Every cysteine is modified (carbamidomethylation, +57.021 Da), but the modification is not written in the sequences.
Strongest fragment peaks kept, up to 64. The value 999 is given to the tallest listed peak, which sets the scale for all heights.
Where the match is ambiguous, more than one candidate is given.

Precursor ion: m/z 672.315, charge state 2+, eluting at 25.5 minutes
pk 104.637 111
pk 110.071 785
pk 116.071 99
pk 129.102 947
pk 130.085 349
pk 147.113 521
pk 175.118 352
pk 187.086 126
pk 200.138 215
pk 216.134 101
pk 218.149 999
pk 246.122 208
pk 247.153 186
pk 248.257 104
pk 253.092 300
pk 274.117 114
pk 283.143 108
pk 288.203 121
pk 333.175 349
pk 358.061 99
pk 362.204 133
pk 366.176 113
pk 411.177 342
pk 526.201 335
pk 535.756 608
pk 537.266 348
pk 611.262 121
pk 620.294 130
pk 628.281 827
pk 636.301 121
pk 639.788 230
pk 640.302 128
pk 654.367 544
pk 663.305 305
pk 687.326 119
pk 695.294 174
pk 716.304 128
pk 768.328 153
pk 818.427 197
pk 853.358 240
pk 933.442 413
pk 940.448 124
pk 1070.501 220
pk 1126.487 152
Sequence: SWHDIEKDN(+0.98)AK
ID confidence: 99%
Modified residues: deamidation on N9
Elemental formula: C58H86N16O21
Backbone bonds with an ion: 7 of 10
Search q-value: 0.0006
From protein: Protein transport protein Sec23A (Sec23a, Q01405)
Neutral mass: 1342.615 Da
Matched peaks:
147.11 y1
218.15 y2
333.18 y3
818.43 y7
933.44 y8
1070.50 y9
535.76 y9++
274.12 b2
411.18 b3
526.20 b4
768.33 b6
1126.49 b9
129.10 y1-H2O
130.09 y1-NH3
200.14 y2-H2O
687.33 y6-H2O
620.29 y10-NH3++
246.12 a2
663.31 parent-H2O++
253.09 HD internal
366.18 HDI internal
110.07 imm(H)

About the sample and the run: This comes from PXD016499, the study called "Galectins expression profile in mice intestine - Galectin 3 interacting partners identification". Sample species: Mus musculus. Sample conditions: strain: C57BL/6; material: jejunum enterocytes. Digested with trypsin. Fragmentation used: HCD.